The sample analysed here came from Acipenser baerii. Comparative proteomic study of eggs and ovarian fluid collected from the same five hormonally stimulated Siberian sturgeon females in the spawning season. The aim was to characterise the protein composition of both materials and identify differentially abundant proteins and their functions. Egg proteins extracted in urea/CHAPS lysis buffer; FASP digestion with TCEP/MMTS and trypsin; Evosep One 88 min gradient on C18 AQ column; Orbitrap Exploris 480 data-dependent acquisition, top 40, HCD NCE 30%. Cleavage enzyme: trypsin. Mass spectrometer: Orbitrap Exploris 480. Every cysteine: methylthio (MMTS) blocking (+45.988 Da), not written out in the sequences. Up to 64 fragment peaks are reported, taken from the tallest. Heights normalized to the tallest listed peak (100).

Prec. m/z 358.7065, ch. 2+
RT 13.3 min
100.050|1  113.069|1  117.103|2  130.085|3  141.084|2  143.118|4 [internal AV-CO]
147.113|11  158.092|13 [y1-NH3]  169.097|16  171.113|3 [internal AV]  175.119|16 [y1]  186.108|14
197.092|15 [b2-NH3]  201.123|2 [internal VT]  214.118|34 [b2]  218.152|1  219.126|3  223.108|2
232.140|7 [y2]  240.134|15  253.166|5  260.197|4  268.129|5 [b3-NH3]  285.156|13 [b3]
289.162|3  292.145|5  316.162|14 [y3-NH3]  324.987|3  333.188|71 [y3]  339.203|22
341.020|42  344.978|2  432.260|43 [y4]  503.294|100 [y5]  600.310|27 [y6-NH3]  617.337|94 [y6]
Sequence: VNAVTGR - 99%
Modified residues: none
Error: +1.1 ppm
Explained intensity: 74%
Bonds covered: 6 of 6
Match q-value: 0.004
Precursor neutral mass: 715.398 Da
Cleavage: one end was not made by the enzyme